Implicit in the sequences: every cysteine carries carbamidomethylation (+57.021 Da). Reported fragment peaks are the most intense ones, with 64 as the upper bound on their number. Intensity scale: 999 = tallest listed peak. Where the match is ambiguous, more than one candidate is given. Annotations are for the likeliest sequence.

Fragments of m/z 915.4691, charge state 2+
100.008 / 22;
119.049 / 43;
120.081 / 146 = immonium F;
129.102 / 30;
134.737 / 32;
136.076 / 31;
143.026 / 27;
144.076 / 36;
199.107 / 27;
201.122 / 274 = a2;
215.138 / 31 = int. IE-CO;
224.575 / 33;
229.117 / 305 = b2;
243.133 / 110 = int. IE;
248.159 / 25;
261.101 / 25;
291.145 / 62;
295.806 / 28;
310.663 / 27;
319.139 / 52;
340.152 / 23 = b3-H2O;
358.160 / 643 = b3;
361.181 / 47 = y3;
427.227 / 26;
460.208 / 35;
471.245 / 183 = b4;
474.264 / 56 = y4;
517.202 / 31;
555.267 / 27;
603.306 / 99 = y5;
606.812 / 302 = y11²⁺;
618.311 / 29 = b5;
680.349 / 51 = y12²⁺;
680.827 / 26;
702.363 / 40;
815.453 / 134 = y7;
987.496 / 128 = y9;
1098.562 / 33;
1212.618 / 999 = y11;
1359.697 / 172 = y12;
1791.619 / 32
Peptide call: DIELFPQGDLVEIGER (99%)
Modifications: none; Chemical formula: C81H128N20O28; Theoretical neutral mass: 1828.9207 Da; Intensity explained: 83%; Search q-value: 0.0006; Source protein: ABC transporter C family member 3 (abcC3, Q54JR2); Species: Dictyostelium discoideum; Precursor neutral mass: 1828.924 Da; Residues the ladder does not order: D1-I2, P6-Q7, G8-D9, L10-V11, G14-R16

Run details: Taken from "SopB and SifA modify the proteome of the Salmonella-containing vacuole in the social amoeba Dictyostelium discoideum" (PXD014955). The study covers Dictyostelium discoideum and Salmonella enterica subsp. enterica serovar Typhimurium str. 14028S. Sample conditions: fraction: gel slice 2. The protease used was trypsin. Spectra were acquired by HCD fragmentation; the instrument was Q Exactive.